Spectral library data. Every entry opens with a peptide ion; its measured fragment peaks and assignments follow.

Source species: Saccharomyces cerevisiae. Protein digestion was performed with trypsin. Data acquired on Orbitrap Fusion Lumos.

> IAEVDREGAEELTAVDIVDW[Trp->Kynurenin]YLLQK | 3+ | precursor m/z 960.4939
  157.134: 121 a2
  185.128: 158 b2
  258.145: 135 y2-NH3
  275.171: 172 y2
  314.171: 147 b3
  387.188: 131 TAVD internal
  388.256: 362 y3
  501.340: 330 y4
  535.760: 119 b10++
  600.281: 587 b11++
  641.799: 226
  656.823: 149 b12++
  664.403: 191 y5
  677.319: 142
  698.341: 668 b13-H2O++
  707.347: 335 b13++
  733.860: 317 b14-H2O++
  742.865: 155 b14++
  849.913: 188 b16++
  854.477: 316 y6
  886.390: 117
  941.469: 164 b9
  969.504: 730 y7
  1015.433: 127
  1068.572: 932 y8
  1070.511: 366 b10
  1086.470: 130
  1171.559: 108 a11
  1181.656: 340 y9
  1199.553: 795 b11
  1282.591: 136
  1296.683: 999 y10
  1312.637: 456 b12
  1395.752: 390 y11
  1413.686: 188 b13
  1466.789: 210 y12
  1484.722: 272 b14
  1567.836: 133 y13
  1583.790: 116 b15
  1698.817: 189 b16
How sure: probable, 90%

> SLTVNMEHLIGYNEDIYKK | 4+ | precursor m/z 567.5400
  173.129: 999 a2
  201.124: 195 b2
  275.208: 29 y2
  292.166: 25 YK internal
  302.171: 25 b3
  315.167: 24 TVN internal
  376.151: 31
  438.272: 53 y3
  512.193: 26 NMEH internal
  551.356: 42 y4
  563.038: 72 parent-H2O++++
  563.289: 99 parent-NH3++++
  565.281: 37 y9++
  589.307: 28 b11-H2O++
  621.823: 29 y10++
  622.974: 81 y15+++
  625.277: 52
  649.866: 22
  655.997: 63 y16+++
  659.312: 70
  666.383: 71 y5
  689.680: 119 y17+++
  712.436: 34
  738.362: 45
  746.895: 53 y12++
  795.426: 42 y6
  811.416: 42 y13++
  825.394: 29
  873.408: 28
  876.936: 61 y14++
  909.469: 64 y7
  925.447: 78 y15-NH3++
  933.958: 479 y15++
  938.478: 21
  939.944: 25
  956.506: 27
  983.492: 27 y16++
  1129.554: 131 y9
  1242.638: 58 y10
  1355.722: 24 y11
How sure: secure, 99%